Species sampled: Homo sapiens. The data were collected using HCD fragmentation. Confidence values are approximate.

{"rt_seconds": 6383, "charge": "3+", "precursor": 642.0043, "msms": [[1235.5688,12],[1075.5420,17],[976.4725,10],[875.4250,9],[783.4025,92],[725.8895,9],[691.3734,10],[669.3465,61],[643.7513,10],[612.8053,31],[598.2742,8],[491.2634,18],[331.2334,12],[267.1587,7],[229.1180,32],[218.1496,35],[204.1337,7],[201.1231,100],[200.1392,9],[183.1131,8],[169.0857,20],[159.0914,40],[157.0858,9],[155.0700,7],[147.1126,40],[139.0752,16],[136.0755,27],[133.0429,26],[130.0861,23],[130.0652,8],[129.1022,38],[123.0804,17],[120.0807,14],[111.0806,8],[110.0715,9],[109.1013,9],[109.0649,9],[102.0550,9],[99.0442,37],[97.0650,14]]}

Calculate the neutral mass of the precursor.
The neutral mass is 1922.991 Da, from (m/z − 1.00728) × 3.

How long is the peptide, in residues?
Its length is 16 residues.

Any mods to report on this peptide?
Yes, namely carbamidomethylation on C13.

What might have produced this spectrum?
ETKDLLFRDDTVC(+57.02)LAK
Assignment confidence: good

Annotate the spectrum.
102.0550 is a1, 120.0807 is immonium F, 129.1022 is y1-H2O, 130.0861 is y1-NH3, 133.0429 is immonium C(cam), 147.1126 is y1, 200.1392 is y2-H2O, 201.1231 is y2-NH3, 218.1496 is y2, 229.1180 is DL internal, 331.2334 is y3, 491.2634 is y4, 612.8053 is y10(2+), 669.3465 is y11(2+), 691.3734 is y6, 725.8895 is y12(2+), 783.4025 is y13(2+)